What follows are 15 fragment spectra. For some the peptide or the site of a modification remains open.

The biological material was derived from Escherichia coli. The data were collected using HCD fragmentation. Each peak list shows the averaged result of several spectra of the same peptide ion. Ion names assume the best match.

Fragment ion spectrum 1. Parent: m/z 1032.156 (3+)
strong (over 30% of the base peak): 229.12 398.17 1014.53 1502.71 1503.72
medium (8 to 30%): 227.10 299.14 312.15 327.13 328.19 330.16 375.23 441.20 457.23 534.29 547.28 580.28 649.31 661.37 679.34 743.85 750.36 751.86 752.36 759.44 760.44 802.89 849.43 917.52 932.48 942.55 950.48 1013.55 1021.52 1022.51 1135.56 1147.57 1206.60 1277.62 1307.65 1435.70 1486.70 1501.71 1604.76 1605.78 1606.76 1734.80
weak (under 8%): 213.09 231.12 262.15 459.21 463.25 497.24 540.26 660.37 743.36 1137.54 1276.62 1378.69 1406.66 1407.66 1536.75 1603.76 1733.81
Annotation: 463.25 [y4] | 534.29 [y5 +A] | 649.31 [y6 +D] | 750.36 [y7 +T] | 849.43 [y8 +V] | 950.48 [y9 +T] | 1021.52 [y10 +A] | 1135.56 [y11 +N] | 1206.60 [y12 +A] | 1307.65 [y13 +T] | 1378.69 [y14 +A] | 1435.70 [y15 +G] | 1536.75 [y16 +T] | 327.13 [b2 +YY] | 398.17 [b3 +A] | 497.24 [b4 +V] | 580.28 [b5-18] | 679.34 [b6-18] | 299.14 [a2] | 1022.51 [y10 iso1]
Peptide call: YYAVTVAN(+0.98)DGTVTMATGATANATVTDANTTK [0.99]
Calculated monoisotopic mass: 3093.4448 Da | Explained intensity: 29% | Species: Escherichia coli

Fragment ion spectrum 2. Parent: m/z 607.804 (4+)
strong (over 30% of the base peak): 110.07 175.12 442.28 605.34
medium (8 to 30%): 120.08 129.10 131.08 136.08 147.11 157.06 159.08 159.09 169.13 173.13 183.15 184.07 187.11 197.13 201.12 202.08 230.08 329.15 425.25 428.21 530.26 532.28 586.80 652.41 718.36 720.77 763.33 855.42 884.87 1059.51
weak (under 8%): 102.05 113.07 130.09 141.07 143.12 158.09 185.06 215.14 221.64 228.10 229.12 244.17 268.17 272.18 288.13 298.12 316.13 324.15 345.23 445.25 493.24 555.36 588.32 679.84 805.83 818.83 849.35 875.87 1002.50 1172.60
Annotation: 175.12 [y1 +R] | 345.23 [y3 +VA] | 442.28 [y4 +P] | 221.64 [y4^2] | 555.36 [y5 +L] | 652.41 [y6 +P] | 159.08 [b2 +AS] | 158.09 [y1-17] | 425.25 [y4-17] | 141.07 [b2-18] | 228.10 [b3-18] | 131.08 [a2] | 268.17 [internal PVA] | 102.05 [Imm-E] | 110.07 [Imm-H] | 120.08 [Imm-F]
Peptide call: ASSIEHDGQTM(+15.99)FAGLTNPLPVAR [0.90]
Calculated monoisotopic mass: 2427.1853 Da | Explained intensity: 34%

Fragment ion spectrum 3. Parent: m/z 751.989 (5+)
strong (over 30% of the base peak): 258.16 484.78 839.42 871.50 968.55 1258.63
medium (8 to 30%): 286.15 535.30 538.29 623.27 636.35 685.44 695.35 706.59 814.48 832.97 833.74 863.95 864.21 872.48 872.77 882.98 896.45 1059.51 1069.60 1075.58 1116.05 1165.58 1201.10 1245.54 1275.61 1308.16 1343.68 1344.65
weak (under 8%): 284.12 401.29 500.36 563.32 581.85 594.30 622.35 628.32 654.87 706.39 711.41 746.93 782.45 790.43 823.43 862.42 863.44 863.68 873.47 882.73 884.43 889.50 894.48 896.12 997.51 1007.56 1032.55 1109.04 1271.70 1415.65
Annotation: 401.29 [y3 +LLR] | 500.36 [y4 +V] | 685.44 [y6 +GQ] | 814.48 [y7 +E] | 871.50 [y8 +G] | 968.55 [y9 +P] | 484.78 [y9^2] | 1069.60 [y10 +T] | 535.30 [y10^2] | 286.15 [b2 +WV] | 1075.58 [b10] | 538.29 [b10^2] | 1271.70 [b12 +PV] | 636.35 [b12^2] | 872.77 [b23^3] | 896.45 [b24^3 +A] | 258.16 [a2] | 284.12 [internal PGE]
Peptide call: WVLASRPHGAPVPEN(+0.98)FRLEEDDVATPGEGQVLLR [0.90]
Calculated monoisotopic mass: 3754.9067 Da | Explained intensity: 49% | Species: Escherichia coli

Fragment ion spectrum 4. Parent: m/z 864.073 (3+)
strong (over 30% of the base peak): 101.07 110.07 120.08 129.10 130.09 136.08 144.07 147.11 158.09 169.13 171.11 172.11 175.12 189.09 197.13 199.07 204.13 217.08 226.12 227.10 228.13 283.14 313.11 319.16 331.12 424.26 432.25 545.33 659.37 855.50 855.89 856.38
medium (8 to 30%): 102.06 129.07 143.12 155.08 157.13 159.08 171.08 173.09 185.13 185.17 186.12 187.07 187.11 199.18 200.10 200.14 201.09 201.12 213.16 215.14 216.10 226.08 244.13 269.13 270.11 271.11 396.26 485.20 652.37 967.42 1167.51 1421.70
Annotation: 147.11 [y1 +K] | 204.13 [y2 +G] | 319.16 [y3 +D] | 432.25 [y4 +L] | 545.33 [y5 +L] | 659.37 [y6 +N] | 217.08 [b2 +DT] | 331.12 [b3 +N] | 129.10 [y1-18] | 130.09 [y1-17] | 186.12 [y2-18] | 187.11 [y2-17] | 199.07 [b2-18] | 313.11 [b3-18] | 485.20 [b5-64] | 189.09 [a2] | 226.12 [internal GSV-18] | 244.13 [internal GSV] | 269.13 [internal GNP] | 424.26 [internal PVNL] | 652.37 [internal PVNLLD] | 101.07 [Imm-Q] | 102.06 [Imm-E]
Peptide call: DTNAM(+15.99)AQGSVAESNATGNPVNLLDGK [0.90]
Calculated monoisotopic mass: 2589.1977 Da | Explained intensity: 44%

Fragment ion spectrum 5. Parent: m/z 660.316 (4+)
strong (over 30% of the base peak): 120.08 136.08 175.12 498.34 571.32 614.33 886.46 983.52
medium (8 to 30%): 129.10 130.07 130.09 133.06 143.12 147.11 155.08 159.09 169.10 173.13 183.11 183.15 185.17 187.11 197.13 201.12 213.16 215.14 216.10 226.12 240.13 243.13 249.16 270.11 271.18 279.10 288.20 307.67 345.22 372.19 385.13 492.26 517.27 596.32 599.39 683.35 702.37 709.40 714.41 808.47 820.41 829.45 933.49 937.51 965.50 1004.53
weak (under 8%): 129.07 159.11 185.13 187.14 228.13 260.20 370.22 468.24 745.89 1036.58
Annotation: 175.12 [y1 +R] | 288.20 [y2 +L] | 345.22 [y3 +G] | 571.32 [y5 +PE] | 271.18 [y2-17] | 886.46 [y15-17^2] | 249.16 [a2] | 136.08 [Imm-Y]
Peptide call: YLDMAQQYQHLGPMYEVPEGLR [0.60]; none of these [0.40]

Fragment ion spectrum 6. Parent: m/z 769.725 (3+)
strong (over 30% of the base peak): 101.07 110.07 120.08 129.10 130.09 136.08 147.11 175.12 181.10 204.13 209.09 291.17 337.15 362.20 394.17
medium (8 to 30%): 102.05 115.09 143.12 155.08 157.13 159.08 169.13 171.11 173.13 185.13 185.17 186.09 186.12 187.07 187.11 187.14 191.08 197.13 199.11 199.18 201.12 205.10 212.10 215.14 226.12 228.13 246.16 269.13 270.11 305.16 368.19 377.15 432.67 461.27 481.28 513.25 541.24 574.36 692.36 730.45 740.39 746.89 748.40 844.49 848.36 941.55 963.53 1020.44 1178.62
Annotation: 147.11 [y1 +K] | 204.13 [y2 +G] | 291.17 [y3 +S] | 362.20 [y4 +A] | 461.27 [y5 +V] | 574.36 [y6 +L] | 730.45 [y8 +GV] | 844.49 [y9 +N] | 941.55 [y10 +P] | 129.10 [y1-18] | 130.09 [y1-17] | 186.12 [y2-18] | 187.11 [y2-17] | 209.09 [b2-18] | 337.15 [b3-18] | 394.17 [b4-18] | 541.24 [b5-18] | 848.36 [b8-18] | 1020.44 [b10-18] | 102.05 [a1] | 199.11 [a2] | 143.12 [internal VA-28] | 159.08 [internal AS] | 171.11 [internal VA] | 186.09 [internal QG] | 187.14 [internal TI-28] | 197.13 [internal TI-18] | 205.10 [internal GF] | 212.10 [internal PN] | 215.14 [internal TI] | 226.12 [internal PQ] | 228.13 [internal IN] | 269.13 [internal PNG] | 368.19 [internal PNGV] | 481.28 [internal PNGVL] | 101.07 [Imm-Q] | 120.08 [Imm-F]
Peptide call: EPQGFVADATINTPNGVLVASGK + a sodium ion in place of a proton (+21.982 Da) (site open) [0.90]
Species: Escherichia coli

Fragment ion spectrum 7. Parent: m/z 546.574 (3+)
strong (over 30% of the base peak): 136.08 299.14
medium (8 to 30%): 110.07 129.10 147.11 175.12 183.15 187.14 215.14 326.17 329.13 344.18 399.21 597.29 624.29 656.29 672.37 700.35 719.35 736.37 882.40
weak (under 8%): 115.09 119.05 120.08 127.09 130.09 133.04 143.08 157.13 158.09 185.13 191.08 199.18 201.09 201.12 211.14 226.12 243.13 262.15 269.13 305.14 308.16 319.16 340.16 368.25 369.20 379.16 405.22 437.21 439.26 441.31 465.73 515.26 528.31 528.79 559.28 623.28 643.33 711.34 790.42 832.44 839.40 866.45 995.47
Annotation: 175.12 [y1 +R] | 623.28 [y5] | 736.37 [y6 +I] | 437.21 [y7^2 +H] | 465.73 [y8^2 +G] | 656.29 [y11^2 +SMY] | 158.09 [y1-17] | 559.28 [y5-64] | 672.37 [y6-64] | 719.35 [y6-17] | 405.22 [y7-64^2] | 866.45 [y8-64] | 624.29 [y11-64^2] | 299.14 [a2] | 326.17 [internal IET-18] | 344.18 [internal IET] | 110.07 [Imm-H] | 136.08 [Imm-Y]
Peptide call: YYSMYGHIETM(+15.99)AR [0.99]
Calculated monoisotopic mass: 1636.7014 Da | Explained intensity: 46% | Species: Escherichia coli

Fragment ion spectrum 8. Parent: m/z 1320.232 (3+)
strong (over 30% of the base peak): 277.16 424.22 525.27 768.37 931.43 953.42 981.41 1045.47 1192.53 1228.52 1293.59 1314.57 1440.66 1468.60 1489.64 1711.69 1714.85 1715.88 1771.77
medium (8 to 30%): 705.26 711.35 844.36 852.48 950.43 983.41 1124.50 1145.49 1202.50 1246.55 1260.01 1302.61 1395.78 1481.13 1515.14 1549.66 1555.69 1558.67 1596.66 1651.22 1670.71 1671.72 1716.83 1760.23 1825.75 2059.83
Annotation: 424.22 [y3 +YNK] | 525.27 [y4 +T] | 711.35 [y5 +W] | 768.37 [y6 +G] | 931.43 [y7 +Y] | 1045.47 [y8 +N] | 1192.53 [y9 +F] | 1293.59 [y10 +T] | 1440.66 [y11 +F] | 1555.69 [y12 +D] | 1670.71 [y13 +D] | 1771.77 [y14 +T] | 950.43 [y15^2 +K] | 1124.50 [y18^2 +NSF] | 1489.64 [y25^2] | 1651.22 [y28^2 +GEH] | 1760.23 [y30^2 +SM] | 277.16 [b2 +YL] | 844.36 [b7] | 981.41 [b8 +H] | 1468.60 [b13] | 1596.66 [b14 +Q] | 1711.69 [b15 +D] | 1825.75 [b16 +N] | 2059.83 [b18 +SF] | 1202.50 [b21^2 +KTD] | 1260.01 [b22^2 +D] | 1481.13 [y25-17^2] | 1549.66 [y26-17^2] | 953.42 [a8] | 1314.57 [p-17^3] | 1671.72 [y13 iso1]
Peptide call: YLYSMGEHPSTSDQDNSFKTDDFTFNYGWTYNK [0.99]
Calculated monoisotopic mass: 3957.6741 Da | Explained intensity: 77% | Species: Escherichia coli

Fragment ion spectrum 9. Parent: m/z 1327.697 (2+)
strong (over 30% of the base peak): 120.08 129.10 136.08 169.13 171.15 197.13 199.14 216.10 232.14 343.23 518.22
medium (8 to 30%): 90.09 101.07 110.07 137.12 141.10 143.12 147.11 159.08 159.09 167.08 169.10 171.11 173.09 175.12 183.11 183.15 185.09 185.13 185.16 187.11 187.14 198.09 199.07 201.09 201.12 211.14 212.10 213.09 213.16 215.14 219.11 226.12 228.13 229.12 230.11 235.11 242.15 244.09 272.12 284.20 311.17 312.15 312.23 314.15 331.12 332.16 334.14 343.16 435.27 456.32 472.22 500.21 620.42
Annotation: 147.11 [y1 +K] | 343.23 [y3 +PV] | 456.32 [y4 +L] | 199.14 [b2 +VV] | 312.23 [b3 +I] | 129.10 [y1-18] | 171.15 [a2] | 284.20 [internal VIA] | 314.15 [internal PSF-18] | 332.16 [internal PSF] | 334.14 [internal FAD] | 518.22 [internal PSFAD] | 101.07 [Imm-Q] | 120.08 [Imm-F] | 136.08 [Imm-Y]
Peptide call: VVIAPSFADIFYGNSFNN(+0.98)QLLPVK [0.25]; VVIAPSFADIFYGN(+0.98)SFNNQLLPVK [0.20]; VVIAPSFADIFYGNSFN(+0.98)NQLLPVK [0.15]; none of these [0.40]
Positional isomers that this scan does not fully resolve.

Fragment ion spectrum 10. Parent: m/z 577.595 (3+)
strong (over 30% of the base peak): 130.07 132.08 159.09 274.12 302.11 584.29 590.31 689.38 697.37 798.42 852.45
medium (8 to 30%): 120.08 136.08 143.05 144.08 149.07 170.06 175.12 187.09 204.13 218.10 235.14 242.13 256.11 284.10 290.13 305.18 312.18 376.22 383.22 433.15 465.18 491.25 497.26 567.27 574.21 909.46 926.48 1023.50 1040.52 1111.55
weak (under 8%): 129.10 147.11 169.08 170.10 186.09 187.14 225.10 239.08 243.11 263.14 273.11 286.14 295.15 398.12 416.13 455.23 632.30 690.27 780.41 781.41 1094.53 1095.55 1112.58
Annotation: 175.12 [y1 +R] | 312.18 [y2 +H] | 383.22 [y3 +A] | 497.26 [y4 +N] | 584.29 [y5 +S] | 697.37 [y6 +L] | 798.42 [y7 +T] | 926.48 [y8 +Q] | 433.15 [b3 +WMD] | 690.27 [b5 +WA] | 295.15 [y2-17] | 567.27 [y5-17] | 780.41 [y7-18] | 909.46 [y8-17] | 455.23 [y8-17^2] | 1023.50 [y9-18] | 1094.53 [y10-18] | 290.13 [a2] | 159.09 [Imm-W] | 1095.55 [y10-18 iso1]
Peptide call: WMDWAN(+0.98)QTLSNAHR [0.98]
Calculated monoisotopic mass: 1729.7631 Da | Explained intensity: 34% | Species: Escherichia coli

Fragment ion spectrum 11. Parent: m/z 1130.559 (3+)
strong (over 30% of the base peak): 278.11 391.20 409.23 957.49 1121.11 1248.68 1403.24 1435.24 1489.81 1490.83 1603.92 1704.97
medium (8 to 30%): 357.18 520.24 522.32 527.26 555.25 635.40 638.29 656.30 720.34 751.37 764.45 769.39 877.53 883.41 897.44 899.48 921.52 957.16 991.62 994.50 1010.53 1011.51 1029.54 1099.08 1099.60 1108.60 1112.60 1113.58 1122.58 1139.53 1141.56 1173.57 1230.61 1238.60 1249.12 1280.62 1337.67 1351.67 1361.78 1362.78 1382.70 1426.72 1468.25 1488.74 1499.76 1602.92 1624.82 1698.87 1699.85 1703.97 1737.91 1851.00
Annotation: 720.34 [y6] | 883.41 [y7 +Y] | 1139.53 [y9 +QQ] | 1238.60 [y10 +V] | 1351.67 [y11 +L] | 1488.74 [y12 +H] | 1698.87 [y14 +PL] | 1173.57 [y19^2] | 1280.62 [y21^2 +TL] | 1435.24 [y24^2 +PVI] | 1499.76 [y25^2 +E] | 1141.56 [y19-64^2] | 1403.24 [y24-64^2] | 1426.72 [y24-17^2] | 1113.58 [b10-18] | 1011.51 [b17-17^2] | 1699.85 [y14 iso1]
Peptide call: YN(+0.98)IEPVITLSHFEM(+15.99)PLHLVQQYGSWTNR [0.90]
Calculated monoisotopic mass: 3388.6550 Da | Explained intensity: 22% | Species: Escherichia coli

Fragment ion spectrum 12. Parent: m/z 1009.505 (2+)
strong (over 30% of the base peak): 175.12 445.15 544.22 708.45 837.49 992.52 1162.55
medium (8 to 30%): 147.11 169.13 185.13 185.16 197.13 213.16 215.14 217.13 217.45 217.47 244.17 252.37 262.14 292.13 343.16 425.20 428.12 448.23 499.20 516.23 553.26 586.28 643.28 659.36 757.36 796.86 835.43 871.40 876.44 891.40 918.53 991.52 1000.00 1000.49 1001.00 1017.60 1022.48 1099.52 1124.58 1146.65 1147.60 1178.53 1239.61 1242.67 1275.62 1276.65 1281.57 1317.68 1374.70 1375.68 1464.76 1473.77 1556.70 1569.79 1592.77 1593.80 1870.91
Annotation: 147.11 [y1 +K] | 262.14 [y2 +D] | 425.20 [y3 +Y] | 553.26 [y5 +GA] | 757.36 [y7 +GF] | 1473.77 [y13] | 292.13 [b2 +YQ] | 448.23 [b3 +R] | 918.53 [b7] | 1017.60 [b8 +V] | 1146.65 [b9 +E] | 1593.80 [b14] | 1000.49 [p-18^2] | 1001.00 [p-17^2]
Peptide call: YQRPLFIVEN(+0.98)GFGAYDK [0.99]
Calculated monoisotopic mass: 2016.9945 Da | Explained intensity: 21% | Species: Escherichia coli

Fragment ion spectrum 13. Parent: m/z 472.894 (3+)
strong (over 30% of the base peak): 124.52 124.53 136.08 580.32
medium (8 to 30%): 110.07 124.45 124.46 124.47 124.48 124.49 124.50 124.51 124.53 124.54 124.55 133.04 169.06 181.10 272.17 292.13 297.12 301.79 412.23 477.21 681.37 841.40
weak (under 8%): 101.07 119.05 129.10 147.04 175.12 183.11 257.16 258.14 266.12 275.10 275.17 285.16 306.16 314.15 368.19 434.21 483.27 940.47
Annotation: 275.17 [y2 +QK] | 412.23 [y3 +H] | 483.27 [y4 +A] | 580.32 [y5 +P] | 681.37 [y6 +T] | 841.40 [y7 +C(+57.02)] | 940.47 [y8 +V] | 292.13 [b2 +YQ] | 477.21 [b4 +GQ] | 129.10 [y1-18] | 257.16 [y2-18] | 258.14 [y2-17] | 275.10 [b2-17] | 285.16 [internal GQV] | 306.16 [internal PAH] | 314.15 [internal QGQ] | 434.21 [internal PAHQ] | 101.07 [Imm-Q] | 110.07 [Imm-H] | 133.04 [Imm-C(cam)] | 136.08 [Imm-Y]
Peptide call: YQGQVC(+57.02)TPAHQK [0.99]
Calculated monoisotopic mass: 1415.6616 Da | Explained intensity: 39% | Species: Escherichia coli

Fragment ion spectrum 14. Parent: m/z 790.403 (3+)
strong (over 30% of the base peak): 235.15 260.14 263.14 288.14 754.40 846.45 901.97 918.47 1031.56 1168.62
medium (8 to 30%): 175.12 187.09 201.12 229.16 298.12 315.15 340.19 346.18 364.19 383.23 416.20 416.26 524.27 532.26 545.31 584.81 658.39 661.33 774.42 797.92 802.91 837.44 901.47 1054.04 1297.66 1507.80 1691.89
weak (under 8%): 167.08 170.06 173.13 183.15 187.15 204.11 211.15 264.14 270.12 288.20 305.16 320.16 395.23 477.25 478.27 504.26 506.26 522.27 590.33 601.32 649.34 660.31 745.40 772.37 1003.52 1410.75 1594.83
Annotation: 175.12 [y1 +R] | 288.20 [y2 +L] | 416.26 [y3 +Q] | 545.31 [y4 +E] | 658.39 [y5 +L] | 918.47 [y7 +EM] | 1031.56 [y8 +I] | 1168.62 [y9 +H] | 584.81 [y9^2] | 1297.66 [y10 +E] | 649.34 [y10^2] | 1410.75 [y11 +L] | 1507.80 [y12 +P] | 754.40 [y12^2] | 1594.83 [y13 +S] | 797.92 [y13^2] | 1691.89 [y14 +P] | 846.45 [y14^2] | 1003.52 [y16^2 +WQ] | 1054.04 [y17^2 +T] | 263.14 [b2 +YV] | 364.19 [b3 +T] | 745.40 [y12-18^2] | 837.44 [y14-18^2] | 901.97 [y15-17^2] | 346.18 [b3-18] | 532.26 [b4-18] | 660.31 [b5-18] | 235.15 [a2] | 173.13 [internal VT-28] | 183.15 [internal PL-28] | 201.12 [internal VT] | 211.15 [internal PL] | 260.14 [internal TW-28] | 270.12 [internal TW-18] | 288.14 [internal TW] | 315.15 [internal WQ] | 340.19 [internal PLE] | 395.23 [internal PSPL] | 416.20 [internal TWQ] | 477.25 [internal PLEH] | 524.27 [internal PSPLE] | 590.33 [internal PLEHI] | 661.33 [internal PSPLEH] | 264.14 [b2 iso1]
Peptide call: YVTWQPSPLEHIEMLEQLR [0.99]
Calculated monoisotopic mass: 2368.1886 Da | Explained intensity: 86%

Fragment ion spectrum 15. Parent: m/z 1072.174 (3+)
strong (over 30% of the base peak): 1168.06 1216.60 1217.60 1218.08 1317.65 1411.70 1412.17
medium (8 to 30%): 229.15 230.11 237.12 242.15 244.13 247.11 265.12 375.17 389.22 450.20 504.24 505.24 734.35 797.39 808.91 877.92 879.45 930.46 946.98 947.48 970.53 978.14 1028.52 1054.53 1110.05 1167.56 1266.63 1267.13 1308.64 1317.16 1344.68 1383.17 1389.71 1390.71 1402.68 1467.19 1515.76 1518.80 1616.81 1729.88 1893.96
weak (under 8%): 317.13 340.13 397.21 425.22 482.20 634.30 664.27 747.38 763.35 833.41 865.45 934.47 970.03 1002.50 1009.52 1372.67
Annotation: 389.22 [y3 +VDR] | 504.24 [y4 +D] | 734.35 [y6 +MV] | 833.41 [y7 +V] | 934.47 [y8 +T] | 1216.60 [y11 +PNA] | 1344.68 [y12 +K] | 1893.96 [y17] | 947.48 [y17^2] | 1168.06 [y20^2 +DYY] | 1217.60 [y21^2 +V] | 1267.13 [y22^2 +V] | 1317.65 [y23^2 +T] | 1383.17 [y24^2 +M] | 1411.70 [y25^2 +G] | 265.12 [b2 +YT] | 450.20 [b4 +QG] | 1308.64 [y23-18^2] | 1402.68 [y25-18^2] | 1467.19 [y26-17^2] | 247.11 [b2-18] | 375.17 [b3-18] | 664.27 [b6-18] | 763.35 [b7-18] | 237.12 [a2] | 230.11 [internal TQ] | 244.13 [internal N(+0.98)K] | 317.13 [internal QGM] | 1218.08 [y21^2 iso1]
Peptide call: YTQGMTVVDYYYLTGN(+0.98)KPNATVMVDVDR [0.85]; YTQ(+0.98)GMTVVDYYYLTGNKPNATVMVDVDR [0.10]
Positional isomers that this scan does not fully resolve.
Calculated monoisotopic mass: 3213.4999 Da | Explained intensity: 59% | Species: Escherichia coli